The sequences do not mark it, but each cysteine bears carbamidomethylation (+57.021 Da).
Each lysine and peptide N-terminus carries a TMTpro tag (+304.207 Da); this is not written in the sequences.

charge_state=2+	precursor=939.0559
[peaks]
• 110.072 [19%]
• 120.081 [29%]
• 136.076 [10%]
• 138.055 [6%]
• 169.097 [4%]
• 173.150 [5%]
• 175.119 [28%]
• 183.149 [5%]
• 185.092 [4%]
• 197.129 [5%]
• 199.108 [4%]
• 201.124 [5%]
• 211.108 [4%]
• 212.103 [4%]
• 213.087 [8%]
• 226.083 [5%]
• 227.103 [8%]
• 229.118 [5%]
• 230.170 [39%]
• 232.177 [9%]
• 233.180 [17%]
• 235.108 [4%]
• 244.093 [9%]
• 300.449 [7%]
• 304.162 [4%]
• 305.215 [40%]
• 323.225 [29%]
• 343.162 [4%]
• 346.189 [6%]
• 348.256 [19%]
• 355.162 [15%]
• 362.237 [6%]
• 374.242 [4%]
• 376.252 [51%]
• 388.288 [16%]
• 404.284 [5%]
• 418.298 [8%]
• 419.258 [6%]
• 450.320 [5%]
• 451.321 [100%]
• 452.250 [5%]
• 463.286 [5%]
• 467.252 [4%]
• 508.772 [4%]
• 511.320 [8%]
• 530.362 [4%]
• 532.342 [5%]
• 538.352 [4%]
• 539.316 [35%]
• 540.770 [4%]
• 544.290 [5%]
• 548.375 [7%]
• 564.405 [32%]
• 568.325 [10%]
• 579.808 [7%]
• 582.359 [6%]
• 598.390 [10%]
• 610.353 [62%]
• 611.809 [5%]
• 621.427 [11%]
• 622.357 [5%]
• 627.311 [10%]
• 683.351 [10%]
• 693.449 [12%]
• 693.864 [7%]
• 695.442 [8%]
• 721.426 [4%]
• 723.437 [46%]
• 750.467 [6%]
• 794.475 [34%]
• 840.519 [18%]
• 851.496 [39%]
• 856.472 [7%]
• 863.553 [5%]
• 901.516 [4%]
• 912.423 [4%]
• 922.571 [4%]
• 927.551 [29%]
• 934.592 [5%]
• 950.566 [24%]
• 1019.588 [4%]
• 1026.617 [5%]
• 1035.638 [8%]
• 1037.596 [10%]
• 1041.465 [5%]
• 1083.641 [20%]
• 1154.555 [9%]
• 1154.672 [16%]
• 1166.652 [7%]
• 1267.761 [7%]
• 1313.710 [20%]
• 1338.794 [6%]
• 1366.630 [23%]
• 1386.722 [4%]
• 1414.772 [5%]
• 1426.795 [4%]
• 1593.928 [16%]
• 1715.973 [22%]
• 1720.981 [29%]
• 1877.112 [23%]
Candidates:
#1 AYALAGVSFEIK (prob. 99%)
Share of listed intensity explained: 56%
Bonds covered: 11 of 11
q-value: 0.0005
Measured neutral mass: 1876.097 Da
Order taken from the database: none
Assigned peaks:
y1	451.321
b3	610.353
b1	376.252
b4	723.437
whole tag	305.215
b6	851.496
b2	539.316
b5	794.475
y2	564.405
Imm-F	120.081
y5	927.551
b7	950.566
precursor	1877.112
b10	1313.710
y7	1083.641
a1	348.256
y4	840.519
y8	1154.672
y3	693.449
Imm-Y	136.076
b8	1037.596
a2	511.320
a4	695.442
y9	1267.761
b9-H2O	1166.652
y10	1338.794
a3	582.359
y6	1026.617
b11	1426.795
int YA	235.108
a7	922.571
b8-H2O	1019.588

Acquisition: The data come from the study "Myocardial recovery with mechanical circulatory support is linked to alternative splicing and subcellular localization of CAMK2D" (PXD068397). The sample material stems from Homo sapiens. The digesting enzyme was trypsin. The mass spectrometer was Q Exactive HF-X. Peaks come from MaxQuant's processed lists, in which most multiply charged fragments are given as 1+.